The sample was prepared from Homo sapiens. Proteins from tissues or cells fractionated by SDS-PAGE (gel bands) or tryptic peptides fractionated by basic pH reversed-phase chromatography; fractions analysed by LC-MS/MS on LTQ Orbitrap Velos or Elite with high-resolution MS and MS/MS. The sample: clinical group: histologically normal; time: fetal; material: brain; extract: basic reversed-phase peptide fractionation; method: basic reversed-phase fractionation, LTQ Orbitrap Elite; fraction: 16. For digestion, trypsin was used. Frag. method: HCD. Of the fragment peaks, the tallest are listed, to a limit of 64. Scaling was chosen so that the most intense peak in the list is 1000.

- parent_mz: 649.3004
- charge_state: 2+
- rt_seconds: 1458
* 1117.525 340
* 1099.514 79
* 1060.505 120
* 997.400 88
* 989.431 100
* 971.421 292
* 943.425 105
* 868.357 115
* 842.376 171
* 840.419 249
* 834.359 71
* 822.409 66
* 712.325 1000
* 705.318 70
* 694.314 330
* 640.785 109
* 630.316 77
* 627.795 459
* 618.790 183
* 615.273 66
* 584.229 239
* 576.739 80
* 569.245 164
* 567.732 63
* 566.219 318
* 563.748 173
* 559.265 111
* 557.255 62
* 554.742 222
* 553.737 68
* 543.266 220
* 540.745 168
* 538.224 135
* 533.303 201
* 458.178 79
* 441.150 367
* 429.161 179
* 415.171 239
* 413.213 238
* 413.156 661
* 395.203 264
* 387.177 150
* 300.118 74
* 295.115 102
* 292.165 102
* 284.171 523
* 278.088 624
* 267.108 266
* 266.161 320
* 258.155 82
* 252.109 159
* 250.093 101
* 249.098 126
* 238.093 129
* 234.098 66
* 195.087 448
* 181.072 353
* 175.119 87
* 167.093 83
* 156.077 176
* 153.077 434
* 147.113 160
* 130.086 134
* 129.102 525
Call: [Carbamyl]-HGGYKPSDEHK
Est. probability: 99%
Modified residues: carbamylation on the N-terminus; Elemental formula: C55H80N18O19; Calculated mass: 1296.5847 Da; Share of listed intensity explained: 50%
Labelled peaks: y1-H2O at 129.102, y1-NH3 at 130.086, y1 at 147.113, a1 at 153.077, b1 at 181.072, b2 at 238.093, y2-H2O at 266.161, y2 at 284.171, b3 at 295.115, PSD internal at 300.118, y3-H2O at 395.203, y3 at 413.213, PSDE internal at 429.161, b4 at 458.178, y10^2+ at 559.265, PSDEH internal at 566.219, b10-NH3^2+ at 567.732, b5-NH3 at 569.245, y5 at 615.273, parent-NH3^2+ at 640.785, y6-H2O at 694.314, y6 at 712.325, y7-H2O at 822.409, y7 at 840.419, b8-NH3 at 868.357, b9-NH3 at 997.400, y9 at 1060.505, y10-H2O at 1099.514, y10 at 1117.525